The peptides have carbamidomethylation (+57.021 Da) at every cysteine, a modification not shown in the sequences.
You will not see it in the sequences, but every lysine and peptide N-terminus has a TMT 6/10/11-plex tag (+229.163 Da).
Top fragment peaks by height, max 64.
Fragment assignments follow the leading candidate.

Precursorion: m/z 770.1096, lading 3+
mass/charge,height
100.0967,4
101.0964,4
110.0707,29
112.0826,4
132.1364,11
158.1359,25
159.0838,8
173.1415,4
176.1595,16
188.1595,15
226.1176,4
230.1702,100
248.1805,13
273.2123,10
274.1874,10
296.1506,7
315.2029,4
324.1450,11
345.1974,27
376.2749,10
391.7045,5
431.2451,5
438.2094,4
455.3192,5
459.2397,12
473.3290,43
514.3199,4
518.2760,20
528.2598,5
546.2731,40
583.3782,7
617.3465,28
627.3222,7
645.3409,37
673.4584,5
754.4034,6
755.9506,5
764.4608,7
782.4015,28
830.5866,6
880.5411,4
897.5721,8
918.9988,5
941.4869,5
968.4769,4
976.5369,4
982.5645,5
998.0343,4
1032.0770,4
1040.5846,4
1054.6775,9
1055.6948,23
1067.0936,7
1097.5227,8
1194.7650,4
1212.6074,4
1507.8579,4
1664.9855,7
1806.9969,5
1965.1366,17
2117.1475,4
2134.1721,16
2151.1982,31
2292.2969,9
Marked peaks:
376.2749: y1 +K
473.3290: y2 +P
830.5866: y3 +K
1055.6948: y5 +PQ
982.5645: y12^2+
345.1974: b1 +D
459.2397: b2 +N
546.2731: b3 +S
645.3409: b4 +V
782.4015: b5 +H
391.7045: b5^2+
968.4769: b6 +W
1097.5227: b7 +E
455.3192: y2-H2O
1194.7650: y6-NH3
528.2598: b3-H2O
431.2451: a2
518.2760: a3
617.3465: a4
754.4034: a5
226.1176: int(PQ)
296.1506: int(HW-CO)
324.1450: int(HW)
438.2094: int(NSVH)
583.3782: int(PQK)
110.0707: Imm-H
230.1702: whole tag
Proposed sequence: DNSVHWERPQKPK (99%)
Mods: only the fixed ones; Elemental formula: C95[13C]12H169N26[15N]3O27; Intensity explained: 61%; Backbone bonds with an ion: 11 of 12; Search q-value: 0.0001; Protein's organism: Homo sapiens

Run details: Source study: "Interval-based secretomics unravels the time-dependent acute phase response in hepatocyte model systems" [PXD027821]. Source organism: Homo sapiens. Digestion of the proteins employed trypsin. Instrument = Q Exactive.